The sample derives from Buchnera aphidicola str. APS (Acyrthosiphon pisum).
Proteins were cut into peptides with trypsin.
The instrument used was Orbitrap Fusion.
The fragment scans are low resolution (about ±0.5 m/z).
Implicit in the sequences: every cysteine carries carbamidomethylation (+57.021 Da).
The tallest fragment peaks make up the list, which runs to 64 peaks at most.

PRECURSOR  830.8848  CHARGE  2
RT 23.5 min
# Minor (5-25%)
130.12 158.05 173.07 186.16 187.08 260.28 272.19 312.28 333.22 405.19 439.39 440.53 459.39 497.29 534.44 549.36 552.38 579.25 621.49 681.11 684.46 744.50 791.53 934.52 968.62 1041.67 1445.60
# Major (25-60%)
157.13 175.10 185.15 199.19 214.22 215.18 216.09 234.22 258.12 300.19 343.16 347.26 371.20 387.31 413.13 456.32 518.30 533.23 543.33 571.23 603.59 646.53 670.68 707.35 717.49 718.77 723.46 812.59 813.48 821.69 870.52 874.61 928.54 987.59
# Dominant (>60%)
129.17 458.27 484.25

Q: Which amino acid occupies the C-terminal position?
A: That is lysine (K).

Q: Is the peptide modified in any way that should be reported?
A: No, none.

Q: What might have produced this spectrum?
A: SKCEDIHSWIEEK (very strong)

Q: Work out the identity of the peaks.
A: y3 = 405.19, y4 = 518.30, y6 = 791.53, y7 = 928.54, y8 = 1041.67, y11 = 1445.60, y11(2+) = 723.46, b2 = 216.09, b7 = 870.52, y1-H2O = 129.17, b2-NH3 = 199.19, y6-H2O(2+) or y3-H2O = 387.31, precursor-H2O(2+) = 821.69